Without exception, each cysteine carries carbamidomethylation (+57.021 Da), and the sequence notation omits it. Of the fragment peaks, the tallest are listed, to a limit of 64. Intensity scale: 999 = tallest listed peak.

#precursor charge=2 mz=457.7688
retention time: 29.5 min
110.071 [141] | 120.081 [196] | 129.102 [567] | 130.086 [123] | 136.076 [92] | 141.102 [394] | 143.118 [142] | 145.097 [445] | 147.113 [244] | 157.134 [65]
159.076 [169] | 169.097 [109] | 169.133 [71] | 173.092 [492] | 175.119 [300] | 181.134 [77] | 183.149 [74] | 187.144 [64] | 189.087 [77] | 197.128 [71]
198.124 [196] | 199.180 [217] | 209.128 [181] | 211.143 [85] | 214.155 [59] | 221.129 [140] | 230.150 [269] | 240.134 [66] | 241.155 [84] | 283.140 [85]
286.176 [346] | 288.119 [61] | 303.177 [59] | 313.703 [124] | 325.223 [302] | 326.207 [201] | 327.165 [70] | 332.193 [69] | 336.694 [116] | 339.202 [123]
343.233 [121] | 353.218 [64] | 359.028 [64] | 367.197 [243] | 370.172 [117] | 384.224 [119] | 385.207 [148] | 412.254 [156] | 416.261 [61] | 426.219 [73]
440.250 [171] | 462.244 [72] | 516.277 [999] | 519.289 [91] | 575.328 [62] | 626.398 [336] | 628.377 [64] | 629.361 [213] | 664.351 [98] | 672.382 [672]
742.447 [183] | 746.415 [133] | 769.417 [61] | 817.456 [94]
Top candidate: TALIPSGQK
Conf.: confident, 99%
PTMs: none
Theoretical neutral mass: 913.5233 Da
Explained intensity: 34%
Backbone bonds with an ion: 5 of 8
Organism: Phaffia rhodozyma
Observed mass: 913.523 Da
Stretches of unproven order: T1-A2, P5-S6, G7-Q8
Peak assignments:
147.11	y1
332.19	y3
516.28	y5
629.36	y6
742.45	y7
173.09	b2
286.18	b3
129.10	y1-18
130.09	y1-17
145.10	a2
370.17	PSGQ internal

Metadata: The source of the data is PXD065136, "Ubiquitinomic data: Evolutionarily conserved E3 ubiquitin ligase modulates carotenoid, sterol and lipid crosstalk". Sample origin: Phaffia rhodozyma. Sample details: strain: CBS 6938; material: cells; time: 12 h culture; extract: K-ε-GG ubiquitin remnant peptide enrichment. The digest was prepared with trypsin. Measured on Q Exactive HF-X (HCD).